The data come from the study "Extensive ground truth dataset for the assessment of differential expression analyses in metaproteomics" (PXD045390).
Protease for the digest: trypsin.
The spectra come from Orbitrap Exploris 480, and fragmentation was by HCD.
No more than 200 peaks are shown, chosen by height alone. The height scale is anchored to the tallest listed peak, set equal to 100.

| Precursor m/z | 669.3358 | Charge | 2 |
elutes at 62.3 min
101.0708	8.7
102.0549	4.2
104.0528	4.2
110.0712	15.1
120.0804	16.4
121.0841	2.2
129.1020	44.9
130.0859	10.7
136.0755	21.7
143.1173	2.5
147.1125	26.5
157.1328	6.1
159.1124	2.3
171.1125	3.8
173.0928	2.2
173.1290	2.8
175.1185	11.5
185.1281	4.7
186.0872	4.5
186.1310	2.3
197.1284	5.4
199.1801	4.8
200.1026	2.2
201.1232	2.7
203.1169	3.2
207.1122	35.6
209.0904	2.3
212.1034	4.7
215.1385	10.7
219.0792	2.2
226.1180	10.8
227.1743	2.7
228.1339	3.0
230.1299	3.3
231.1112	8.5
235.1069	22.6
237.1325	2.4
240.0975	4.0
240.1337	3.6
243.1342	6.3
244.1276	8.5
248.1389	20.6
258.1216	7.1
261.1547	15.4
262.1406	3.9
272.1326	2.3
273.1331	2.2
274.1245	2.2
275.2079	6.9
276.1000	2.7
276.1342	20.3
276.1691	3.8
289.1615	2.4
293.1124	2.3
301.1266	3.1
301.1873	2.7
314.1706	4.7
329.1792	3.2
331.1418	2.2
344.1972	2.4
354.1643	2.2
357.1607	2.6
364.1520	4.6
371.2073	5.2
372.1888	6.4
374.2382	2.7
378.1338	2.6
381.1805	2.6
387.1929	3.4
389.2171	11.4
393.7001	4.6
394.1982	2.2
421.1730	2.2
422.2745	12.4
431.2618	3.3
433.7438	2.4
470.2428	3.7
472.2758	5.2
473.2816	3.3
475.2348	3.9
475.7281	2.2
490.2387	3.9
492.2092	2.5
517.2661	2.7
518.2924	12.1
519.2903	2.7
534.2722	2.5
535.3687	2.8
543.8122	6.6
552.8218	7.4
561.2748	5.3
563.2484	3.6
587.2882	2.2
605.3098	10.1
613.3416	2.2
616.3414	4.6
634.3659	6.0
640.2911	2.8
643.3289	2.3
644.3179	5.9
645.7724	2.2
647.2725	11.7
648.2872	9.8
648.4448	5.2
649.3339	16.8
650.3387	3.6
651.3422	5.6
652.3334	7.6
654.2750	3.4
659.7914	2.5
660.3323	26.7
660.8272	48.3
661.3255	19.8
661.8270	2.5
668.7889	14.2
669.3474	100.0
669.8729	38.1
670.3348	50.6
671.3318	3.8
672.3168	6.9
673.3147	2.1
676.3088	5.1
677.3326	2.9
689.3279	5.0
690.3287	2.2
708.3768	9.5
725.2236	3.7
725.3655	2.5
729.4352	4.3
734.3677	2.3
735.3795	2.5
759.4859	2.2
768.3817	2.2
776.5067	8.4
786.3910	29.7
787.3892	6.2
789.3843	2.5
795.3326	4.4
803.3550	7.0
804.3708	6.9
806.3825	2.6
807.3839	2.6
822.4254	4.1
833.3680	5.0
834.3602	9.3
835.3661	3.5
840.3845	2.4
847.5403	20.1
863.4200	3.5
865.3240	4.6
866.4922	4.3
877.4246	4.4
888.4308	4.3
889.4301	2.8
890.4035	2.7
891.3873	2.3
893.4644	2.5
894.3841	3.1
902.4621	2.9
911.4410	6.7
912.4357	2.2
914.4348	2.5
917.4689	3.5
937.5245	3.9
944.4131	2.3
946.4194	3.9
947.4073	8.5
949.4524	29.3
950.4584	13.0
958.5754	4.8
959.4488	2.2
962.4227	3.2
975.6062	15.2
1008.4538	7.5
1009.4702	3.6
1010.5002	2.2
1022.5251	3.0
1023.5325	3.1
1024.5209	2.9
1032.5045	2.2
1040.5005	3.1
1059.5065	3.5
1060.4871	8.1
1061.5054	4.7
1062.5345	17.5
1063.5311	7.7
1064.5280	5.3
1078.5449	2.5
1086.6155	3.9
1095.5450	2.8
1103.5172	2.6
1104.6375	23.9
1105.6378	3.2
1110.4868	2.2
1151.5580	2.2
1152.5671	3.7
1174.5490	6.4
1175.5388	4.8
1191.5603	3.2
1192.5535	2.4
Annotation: 147.1125: y(1), 261.1547: y(2), 374.2382: y(3), 431.2618: y(4), 518.2924: y(5), 649.3339: y(6), 786.3910: y(7), 393.7001: y(7)++, 949.4524: y(8), 475.2348: y(8)++, 1062.5345: y(9), 605.3098: y(10)++, 276.1342: b(2), 389.2171: b(3), 1191.5603: b(10), 129.1020: y(1)-H2O, 130.0859: y(1)-NH3, 244.1276: y(2)-NH3, 768.3817: y(7)-H2O, 258.1216: b(2)-H2O, 371.2073: b(3)-H2O, 372.1888: b(3)-NH3, 534.2722: b(4)-H2O, 672.3168: b(5)-NH3, 803.3550: b(6)-NH3, 946.4194: b(8)-H2O, 947.4073: b(8)-NH3, 1059.5065: b(9)-H2O, 1060.4871: b(9)-NH3, 101.0708: a(1), 248.1389: a(2), 660.3323: parent-H2O++, 660.8272: parent-NH3++, 143.1173: int GL-CO, 171.1125: int GL, 219.0792: int MS, 228.1339: int LN, 273.1331: int YH-CO, 276.1000: int MSG, 301.1266: int YH, 104.0528: M immonium, 110.0712: H immonium, 120.0804: F immonium, 136.0755: Y immonium, 121.0841: F immonium 13C, 394.1982: y(7)++ 13C, 650.3387: y(6) 13C, 661.3255: parent-NH3++ 13C, 661.8270: parent-NH3++ 13C2, 673.3147: b(5)-NH3 13C, 787.3892: y(7) 13C, 950.4584: y(8) 13C, 1063.5311: y(9) 13C, 1064.5280: y(9) 13C2, 1192.5535: b(10) 13C
Best hit: QFIYHMSGLNK
Confidence: almost certain
Modifications: none
Explained intensity: 40%
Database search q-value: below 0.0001
Neutral mass: 1336.657 Da
Looks chimeric with: AYEQAQLIFKK, charge 2, m/z 669.87; its peaks: 235.1069: b(2), 275.2079: y(2), 364.1520: b(3), 422.2745: y(3), 492.2092: b(4), 563.2484: b(5), 648.4448: y(5), 776.5067: y(6), 847.5403: y(7), 917.4689: b(8), 1104.6375: y(9)